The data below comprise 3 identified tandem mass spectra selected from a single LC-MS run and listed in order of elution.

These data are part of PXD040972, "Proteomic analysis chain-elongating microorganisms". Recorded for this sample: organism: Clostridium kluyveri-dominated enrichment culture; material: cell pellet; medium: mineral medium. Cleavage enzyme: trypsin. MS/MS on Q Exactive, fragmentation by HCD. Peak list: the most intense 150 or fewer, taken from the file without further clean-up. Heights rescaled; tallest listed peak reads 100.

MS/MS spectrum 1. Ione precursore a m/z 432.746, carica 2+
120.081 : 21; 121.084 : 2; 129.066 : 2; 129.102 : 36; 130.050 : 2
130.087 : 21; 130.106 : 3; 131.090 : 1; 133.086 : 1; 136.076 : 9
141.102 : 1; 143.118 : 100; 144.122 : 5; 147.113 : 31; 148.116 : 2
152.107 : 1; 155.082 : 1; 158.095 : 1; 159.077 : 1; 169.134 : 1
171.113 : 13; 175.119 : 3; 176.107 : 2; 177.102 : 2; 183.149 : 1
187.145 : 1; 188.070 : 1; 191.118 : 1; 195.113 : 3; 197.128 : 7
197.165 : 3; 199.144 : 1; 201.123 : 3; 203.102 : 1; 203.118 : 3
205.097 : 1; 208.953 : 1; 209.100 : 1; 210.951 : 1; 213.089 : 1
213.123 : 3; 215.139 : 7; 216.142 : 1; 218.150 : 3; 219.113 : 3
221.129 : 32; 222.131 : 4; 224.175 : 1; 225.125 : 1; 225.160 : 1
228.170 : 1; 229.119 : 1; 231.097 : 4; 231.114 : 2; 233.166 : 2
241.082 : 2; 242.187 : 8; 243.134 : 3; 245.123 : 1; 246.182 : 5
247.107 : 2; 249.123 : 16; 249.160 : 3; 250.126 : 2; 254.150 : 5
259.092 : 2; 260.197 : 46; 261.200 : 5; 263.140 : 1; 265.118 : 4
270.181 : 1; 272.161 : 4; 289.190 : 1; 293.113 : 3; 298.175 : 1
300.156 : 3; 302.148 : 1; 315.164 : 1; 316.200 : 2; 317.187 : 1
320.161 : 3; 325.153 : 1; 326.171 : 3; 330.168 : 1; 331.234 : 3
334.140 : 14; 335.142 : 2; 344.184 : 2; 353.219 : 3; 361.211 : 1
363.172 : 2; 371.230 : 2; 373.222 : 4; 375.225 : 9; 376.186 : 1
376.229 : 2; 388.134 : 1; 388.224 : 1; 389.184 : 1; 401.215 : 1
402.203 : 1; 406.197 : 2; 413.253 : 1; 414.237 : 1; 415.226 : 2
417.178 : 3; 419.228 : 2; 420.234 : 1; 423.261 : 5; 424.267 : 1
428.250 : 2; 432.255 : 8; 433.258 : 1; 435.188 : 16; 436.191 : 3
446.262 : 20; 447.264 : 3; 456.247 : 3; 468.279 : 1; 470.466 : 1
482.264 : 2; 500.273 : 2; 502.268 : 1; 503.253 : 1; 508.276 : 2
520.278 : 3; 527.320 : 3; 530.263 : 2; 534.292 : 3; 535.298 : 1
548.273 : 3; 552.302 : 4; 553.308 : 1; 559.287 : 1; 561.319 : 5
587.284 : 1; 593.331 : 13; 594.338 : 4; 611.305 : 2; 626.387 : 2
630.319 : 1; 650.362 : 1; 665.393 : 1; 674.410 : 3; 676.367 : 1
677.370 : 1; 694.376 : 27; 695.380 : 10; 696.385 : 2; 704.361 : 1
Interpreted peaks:
ion	m/z
a2	143.118
y2	260.197
y1-H2O	129.102
int. TF-CO	221.129
y1	147.113
y6	694.376
F immonium	120.081
y1-NH3	130.087
y4	446.262
int. TFAD	435.188
int. TF	249.123
int. FAD	334.140
b2	171.113
y5	593.331
y6 isotope	695.380
y3	375.225
y2-H2O	242.187
int. IT	215.139
int. IT-H2O	197.128
y2 isotope	261.200
a2 isotope	144.122
b3-H2O	254.150
y5 isotope	594.338
int. TF-CO isotope	222.131
b3	272.161
int. TFA	320.161
int. FA	219.113
int. DL-CO	201.123
y4 isotope	447.264
int. ADL	300.156
int. TFAD isotope	436.191
y1-H2O isotope	130.106
int. TF-H2O	231.114
int. TF isotope	250.126
y6 2nd isotope	696.385
y4-H2O	428.250
int. FAD isotope	335.142
b4	419.228
F immonium isotope	121.084
y1 isotope	148.116
y3 isotope	376.229
b6-H2O	587.284
b4 isotope	420.234
int. DL	229.119
int. IT-CO	187.145
y6-H2O	676.367
y1-NH3 isotope	131.090
int. TFA-H2O	302.148
y6-H2O isotope	677.370
int. FA-CO	191.118
b4-H2O	401.215
int. IT isotope	216.142
Ranked matches:
* GITFADLK (0.99)
Share of listed intensity explained: 73% | Backbone bonds with an ion: 6 of 7 | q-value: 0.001 | Observed mass: 863.477 Da | Order taken from the database: G1-I2

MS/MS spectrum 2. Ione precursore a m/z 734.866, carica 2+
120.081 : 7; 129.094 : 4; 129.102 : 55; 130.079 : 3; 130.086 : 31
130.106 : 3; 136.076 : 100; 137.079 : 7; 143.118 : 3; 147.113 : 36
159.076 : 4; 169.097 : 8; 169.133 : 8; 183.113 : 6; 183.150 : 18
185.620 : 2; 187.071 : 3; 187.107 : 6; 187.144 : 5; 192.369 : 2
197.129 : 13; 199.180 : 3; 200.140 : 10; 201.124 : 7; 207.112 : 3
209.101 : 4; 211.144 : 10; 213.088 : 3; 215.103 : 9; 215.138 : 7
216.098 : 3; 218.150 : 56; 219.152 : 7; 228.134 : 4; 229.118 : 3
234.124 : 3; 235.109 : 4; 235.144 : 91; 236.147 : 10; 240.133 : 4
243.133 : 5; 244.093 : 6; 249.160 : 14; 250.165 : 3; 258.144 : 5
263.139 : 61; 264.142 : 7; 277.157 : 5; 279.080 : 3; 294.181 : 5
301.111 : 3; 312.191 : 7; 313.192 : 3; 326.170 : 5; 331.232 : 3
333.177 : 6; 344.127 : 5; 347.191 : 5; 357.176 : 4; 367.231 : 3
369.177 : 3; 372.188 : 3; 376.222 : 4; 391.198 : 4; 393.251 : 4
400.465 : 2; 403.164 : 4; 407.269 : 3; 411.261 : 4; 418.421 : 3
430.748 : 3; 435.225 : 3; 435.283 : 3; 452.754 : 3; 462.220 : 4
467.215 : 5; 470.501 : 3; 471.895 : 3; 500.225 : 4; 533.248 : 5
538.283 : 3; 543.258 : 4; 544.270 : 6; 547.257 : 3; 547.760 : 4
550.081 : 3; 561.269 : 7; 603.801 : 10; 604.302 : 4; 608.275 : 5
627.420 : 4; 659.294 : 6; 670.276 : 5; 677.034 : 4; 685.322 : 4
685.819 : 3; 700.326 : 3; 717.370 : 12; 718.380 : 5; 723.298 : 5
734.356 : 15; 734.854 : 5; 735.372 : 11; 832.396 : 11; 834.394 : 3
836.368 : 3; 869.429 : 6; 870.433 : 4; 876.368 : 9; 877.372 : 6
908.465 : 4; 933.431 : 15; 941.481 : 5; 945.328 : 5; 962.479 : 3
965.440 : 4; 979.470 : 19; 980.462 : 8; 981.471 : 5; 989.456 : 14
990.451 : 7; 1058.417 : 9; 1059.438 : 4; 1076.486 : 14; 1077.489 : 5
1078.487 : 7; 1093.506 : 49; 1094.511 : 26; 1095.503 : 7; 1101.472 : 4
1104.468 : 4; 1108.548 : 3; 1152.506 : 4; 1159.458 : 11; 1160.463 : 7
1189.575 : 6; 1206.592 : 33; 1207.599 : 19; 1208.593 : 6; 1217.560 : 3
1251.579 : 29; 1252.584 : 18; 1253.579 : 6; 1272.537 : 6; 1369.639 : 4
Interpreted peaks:
ion	m/z
Y immonium	136.076
a2	235.144
b2	263.139
y2	218.150
y1-H2O	129.102
y9	1093.506
y1	147.113
y10	1206.592
y1-NH3	130.086
b10	1251.579
y9 isotope	1094.511
y10 isotope	1207.599
y8	979.470
b10 isotope	1252.584
y9-NH3	1076.486
y6	717.370
y7	832.396
y10²⁺	603.801
y2-H2O	200.140
a2 isotope	236.147
Y immonium isotope	137.079
F immonium	120.081
y2-NH3	201.124
y2 isotope	219.152
y5	561.269
b2 isotope	264.142
y9-NH3 2nd isotope	1078.487
y10-NH3	1189.575
y10 2nd isotope	1208.593
b10 2nd isotope	1253.579
y3	333.177
y9-NH3 isotope	1077.489
int. PMD	344.127
int. NFDR	533.248
int. IN	228.134
int. DRPM	500.225
b7	908.465
b3	376.222
int. YIN	391.198
y5-H2O	543.258
int. DA-CO	159.076
y10²⁺ isotope	604.302
y9²⁺ isotope	547.760
y9²⁺	547.257
y1-H2O isotope	130.106
int. DA	187.071
Ranked matches:
* VYINFDRPMDAK (0.99)
Share of listed intensity explained: 62% | Backbone bonds with an ion: 9 of 11 | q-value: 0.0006 | Observed mass: 1467.717 Da | Order taken from the database: V1-Y2, P8-M9

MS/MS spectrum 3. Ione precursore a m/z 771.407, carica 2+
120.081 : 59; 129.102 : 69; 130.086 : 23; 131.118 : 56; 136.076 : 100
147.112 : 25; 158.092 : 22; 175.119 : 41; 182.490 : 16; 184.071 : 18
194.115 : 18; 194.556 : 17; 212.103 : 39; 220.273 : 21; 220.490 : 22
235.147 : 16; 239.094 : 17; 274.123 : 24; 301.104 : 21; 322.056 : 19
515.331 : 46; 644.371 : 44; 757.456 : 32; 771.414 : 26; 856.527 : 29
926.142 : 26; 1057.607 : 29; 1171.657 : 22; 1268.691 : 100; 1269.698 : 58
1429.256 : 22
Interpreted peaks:
ion	m/z
y12	1268.691
y12 isotope	1269.698
y5	515.331
y6	644.371
y1	175.119
y7	757.456
y8	856.527
y10	1057.607
precursor²⁺	771.414
b2	274.123
y1-NH3	158.092
y11	1171.657
Ranked matches:
* LC(+57.02)PNSNVLEGLAVR (0.99)
Share of listed intensity explained: 44% | Backbone bonds with an ion: 8 of 13 | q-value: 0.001 | Observed mass: 1540.799 Da | Order taken from the database: L1-C2, S5-N6, G10-V13